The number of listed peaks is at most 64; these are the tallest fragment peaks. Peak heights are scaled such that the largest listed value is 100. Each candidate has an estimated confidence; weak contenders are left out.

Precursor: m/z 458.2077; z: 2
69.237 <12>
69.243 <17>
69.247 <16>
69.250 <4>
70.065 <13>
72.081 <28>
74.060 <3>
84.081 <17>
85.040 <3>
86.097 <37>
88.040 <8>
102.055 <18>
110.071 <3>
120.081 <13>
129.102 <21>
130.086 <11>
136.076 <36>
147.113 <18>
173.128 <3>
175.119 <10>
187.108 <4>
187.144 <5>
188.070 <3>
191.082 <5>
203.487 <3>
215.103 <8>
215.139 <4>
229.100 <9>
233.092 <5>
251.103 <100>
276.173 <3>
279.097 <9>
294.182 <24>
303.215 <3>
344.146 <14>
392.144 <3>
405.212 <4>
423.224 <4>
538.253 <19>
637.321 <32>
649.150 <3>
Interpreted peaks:
147.113  y1
294.182  y2
423.224  y3
538.253  y4
637.321  y5
279.097  b2
129.102  y1-H2O
130.086  y1-NH3
276.173  y2-H2O
405.212  y3-H2O
88.040  a1
251.103  a2
187.108  int VD-CO
215.103  int VD
344.146  int VDE
392.144  int DEF
72.081  imm(V)
84.081  imm(K-NH3)
102.055  imm(E)
120.081  imm(F)
136.076  imm(Y)
Possible sequences: {"DYVDEFK": 0.99}
Formula: C42H58N8O15 | Theoretical neutral mass: 914.4022 Da | Precursor neutral mass: 914.401 Da | Residues the ladder does not order: D1-Y2

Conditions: The origin of the sample is Caenorhabditis elegans. The peptides result from digestion with trypsin. Instrument: Q Exactive HF, HCD.